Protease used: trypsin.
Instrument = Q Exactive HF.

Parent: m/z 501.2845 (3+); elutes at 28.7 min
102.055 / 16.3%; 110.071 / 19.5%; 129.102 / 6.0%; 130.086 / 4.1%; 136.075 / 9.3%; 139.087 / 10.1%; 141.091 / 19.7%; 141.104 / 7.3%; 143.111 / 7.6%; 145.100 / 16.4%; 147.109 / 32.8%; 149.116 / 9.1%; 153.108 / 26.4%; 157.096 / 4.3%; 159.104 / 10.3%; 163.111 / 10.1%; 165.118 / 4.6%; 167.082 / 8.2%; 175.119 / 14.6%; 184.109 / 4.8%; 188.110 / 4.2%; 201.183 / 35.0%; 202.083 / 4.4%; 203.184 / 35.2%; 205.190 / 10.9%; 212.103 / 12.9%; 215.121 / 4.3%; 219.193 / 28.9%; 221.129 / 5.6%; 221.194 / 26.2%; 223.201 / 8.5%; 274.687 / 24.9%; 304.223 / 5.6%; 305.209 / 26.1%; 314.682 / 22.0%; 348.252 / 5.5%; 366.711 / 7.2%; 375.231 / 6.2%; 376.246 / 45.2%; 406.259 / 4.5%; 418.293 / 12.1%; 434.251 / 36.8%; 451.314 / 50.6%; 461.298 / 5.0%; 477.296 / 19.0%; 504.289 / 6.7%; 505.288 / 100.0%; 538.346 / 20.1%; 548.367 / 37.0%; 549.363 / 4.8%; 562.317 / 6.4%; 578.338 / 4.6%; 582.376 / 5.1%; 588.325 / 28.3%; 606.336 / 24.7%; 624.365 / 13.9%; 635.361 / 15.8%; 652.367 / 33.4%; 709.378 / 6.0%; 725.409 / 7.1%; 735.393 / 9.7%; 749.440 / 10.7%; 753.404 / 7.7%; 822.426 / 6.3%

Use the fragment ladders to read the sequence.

The precursor m/z of 501.2845 at charge 3+ translates to a neutral mass of 1500.832 Da.

Starting from water plus a proton (19.018), the y series reads from the C-terminus:
y1 451.314: +432.296 = K(+304.21)
y2 548.367: +97.053 = P
y4 749.440: +201.073 = a gap that could be N + S
Remainder from the last y ion to MH+: 752.40 = residues left unassigned

b ladder, read from the N-terminal end, beginning with a proton (1.007):
b1 434.251: +433.244 = E with the terminal +304.21
b2 505.288: +71.037 = A
b3 606.336: +101.048 = T
b4 753.404: +147.068 = F

What the steps support is (itraq8)-EATF<gap 201.073>PK(itraq8); they leave the rest open.

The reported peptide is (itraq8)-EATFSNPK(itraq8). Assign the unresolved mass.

201.073: SN, 201.075 by calculation
The peptide's calculated mass is 1500.840 Da.

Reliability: high
Matched peaks: 102.055 is immonium E, 274.687 is y2++, 305.209 is tag ion, 366.711 is y4-NH3++, 406.259 is a1, 434.251 is b1, 451.314 is y1, 477.296 is a2, 505.288 is b2, 548.367 is y2, 578.338 is a3, 588.325 is b3-H2O, 606.336 is b3, 725.409 is a4, 735.393 is b4-H2O, 749.440 is y4, 753.404 is b4, 822.426 is b5-H2O